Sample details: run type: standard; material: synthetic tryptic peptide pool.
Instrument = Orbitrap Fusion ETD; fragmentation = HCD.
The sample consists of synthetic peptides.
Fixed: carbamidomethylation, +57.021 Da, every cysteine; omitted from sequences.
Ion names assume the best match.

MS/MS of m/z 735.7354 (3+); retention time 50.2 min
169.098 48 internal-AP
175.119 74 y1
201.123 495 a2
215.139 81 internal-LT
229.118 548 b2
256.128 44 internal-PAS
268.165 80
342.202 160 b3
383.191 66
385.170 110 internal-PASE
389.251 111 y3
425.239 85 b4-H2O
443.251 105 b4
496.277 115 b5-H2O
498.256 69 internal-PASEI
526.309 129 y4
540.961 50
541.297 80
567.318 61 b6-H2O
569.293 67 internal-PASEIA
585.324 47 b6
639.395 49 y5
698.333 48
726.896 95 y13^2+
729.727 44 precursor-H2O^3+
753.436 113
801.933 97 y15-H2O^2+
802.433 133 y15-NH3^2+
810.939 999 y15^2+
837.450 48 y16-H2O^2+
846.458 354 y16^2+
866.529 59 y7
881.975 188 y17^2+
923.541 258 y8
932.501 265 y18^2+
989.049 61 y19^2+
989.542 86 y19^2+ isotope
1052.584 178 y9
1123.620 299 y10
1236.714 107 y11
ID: DLLTAAPASEIAEGLNLHTIR - firm
Theoretical neutral mass: 2204.1801 Da
Precursor mass error: +1.9 ppm
Share of listed intensity explained: 93%
Bond coverage: 15 of 20
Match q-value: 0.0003
Measured neutral mass: 2204.184 Da
Peptide ends: one end was not made by the enzyme